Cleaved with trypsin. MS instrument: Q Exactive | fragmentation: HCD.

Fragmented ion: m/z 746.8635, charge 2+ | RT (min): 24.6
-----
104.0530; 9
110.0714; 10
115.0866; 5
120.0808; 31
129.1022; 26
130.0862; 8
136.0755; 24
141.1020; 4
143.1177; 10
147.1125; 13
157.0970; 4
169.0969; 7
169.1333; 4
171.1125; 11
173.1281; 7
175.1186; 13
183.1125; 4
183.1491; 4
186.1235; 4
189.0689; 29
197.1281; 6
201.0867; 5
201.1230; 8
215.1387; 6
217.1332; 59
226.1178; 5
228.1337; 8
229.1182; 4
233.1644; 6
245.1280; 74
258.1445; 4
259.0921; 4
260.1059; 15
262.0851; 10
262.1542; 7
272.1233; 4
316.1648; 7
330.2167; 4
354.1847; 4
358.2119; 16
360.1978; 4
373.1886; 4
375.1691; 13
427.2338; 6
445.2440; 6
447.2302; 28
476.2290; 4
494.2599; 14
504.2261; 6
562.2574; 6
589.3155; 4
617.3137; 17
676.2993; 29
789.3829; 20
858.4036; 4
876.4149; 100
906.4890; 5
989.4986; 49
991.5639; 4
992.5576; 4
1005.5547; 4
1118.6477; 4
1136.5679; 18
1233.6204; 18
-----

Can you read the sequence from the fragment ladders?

Given a precursor m/z of 746.8635 and a charge of 2+, the neutral mass equals 1491.712 Da.

y ladder from the C-terminus, baseline water + proton = 19.018:
y1 175.1186: +156.1008 = R
y(n) 360.1978: +185.0792 = a gap that could be A + N, or G + Q
y(n) 447.2302: +87.0324 = S
y(n) 562.2574: +115.0272 = D
y(n) 676.2993: +114.0419 = N
y(n) 789.3829: +113.0836 = L/I
y(n) 876.4149: +87.0320 = S
y(n) 989.4986: +113.0837 = L/I
y(n) 1136.5679: +147.0693 = F
y(n) 1233.6204: +97.0525 = P
From the last y ion to the intact peptide (MH+): 259.10 = a gap that could be C(+57.02) + V, or M + Q

b ladder, read from the N-terminal end, beginning with a proton (1.007):
b2 189.0689: +188.0616 = a gap that could be G + M, or S + T
b3 260.1059: +71.0370 = A
b5 504.2261: +244.1202 = a gap that could be F + P, or L/I + M
b6 617.3137: +113.0876 = L/I

Result: [gap 188.0616]APFLSLNDS[gap 185.0792]R, incomplete where a mass is shown. Mass does not tell L from I, so L stands for either.

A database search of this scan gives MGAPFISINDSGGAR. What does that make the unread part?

188.0616: MG, 188.062 by calculation
185.0792: GGA, 185.080 by calculation
Peptide mass: 1491.714 Da (calculated).

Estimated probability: 99%
Ion assignments:
- y1 +R, 175.12
- y4 +GGA, 360.20
- y5 +S, 447.23
- y6 +D, 562.26
- y7 +N, 676.30
- y8 +I, 789.38
- y9 +S, 876.41
- y10 +I, 989.50
- y11 +F, 1136.57
- y12 +P, 1233.62
- b2 +MG, 189.07
- b3 +A, 260.11
- b5 +PF, 504.23
- b6 +I, 617.31
- y9-H2O, 858.40
- a5, 476.23
- a6, 589.32
- int(AP-CO), 141.10
- int(AP), 169.10
- int(IS-CO), 173.13
- int(IS-H2O), 183.11
- int(IS), 201.12
- int(PF-CO), 217.13
- int(GAP), 226.12
- int(IN), 228.13
- int(PF), 245.13
- int(APF), 316.16
- int(PFI), 358.21
- int(GAPF), 373.19
- int(PFIS), 445.24
- imm M, 104.05
- imm F, 120.08